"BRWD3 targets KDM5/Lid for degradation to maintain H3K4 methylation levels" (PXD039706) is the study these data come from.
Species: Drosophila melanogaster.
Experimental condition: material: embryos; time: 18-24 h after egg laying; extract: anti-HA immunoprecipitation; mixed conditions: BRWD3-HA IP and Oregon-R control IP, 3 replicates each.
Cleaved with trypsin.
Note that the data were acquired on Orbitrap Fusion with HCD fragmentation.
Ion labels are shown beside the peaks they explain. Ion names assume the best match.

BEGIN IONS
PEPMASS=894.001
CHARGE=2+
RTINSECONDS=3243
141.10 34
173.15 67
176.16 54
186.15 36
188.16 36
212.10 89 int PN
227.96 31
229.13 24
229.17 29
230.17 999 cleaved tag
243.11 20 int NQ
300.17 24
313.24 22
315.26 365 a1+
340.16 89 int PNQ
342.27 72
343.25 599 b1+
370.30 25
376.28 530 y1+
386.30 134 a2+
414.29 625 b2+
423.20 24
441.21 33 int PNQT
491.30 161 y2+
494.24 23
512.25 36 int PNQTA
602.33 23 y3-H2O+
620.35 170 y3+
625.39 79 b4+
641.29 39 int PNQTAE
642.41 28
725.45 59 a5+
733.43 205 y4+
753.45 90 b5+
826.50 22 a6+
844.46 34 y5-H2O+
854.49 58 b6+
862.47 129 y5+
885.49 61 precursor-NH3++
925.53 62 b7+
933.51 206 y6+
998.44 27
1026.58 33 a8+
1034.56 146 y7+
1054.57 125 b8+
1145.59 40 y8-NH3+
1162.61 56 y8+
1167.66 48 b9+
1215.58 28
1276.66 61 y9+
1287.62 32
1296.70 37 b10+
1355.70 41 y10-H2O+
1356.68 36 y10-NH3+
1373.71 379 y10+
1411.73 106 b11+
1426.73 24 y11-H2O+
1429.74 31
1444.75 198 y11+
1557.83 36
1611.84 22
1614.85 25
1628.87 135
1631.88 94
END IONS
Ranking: {"(tmt)-IAPNQTAELEDK(tmt)": "firm"}
Molecular formula: C72[13C]8H133N17[15N]2O26
Calculated monoisotopic mass: 1785.9878 Da
Share of listed intensity explained: 87%
Measured neutral mass: 1785.987 Da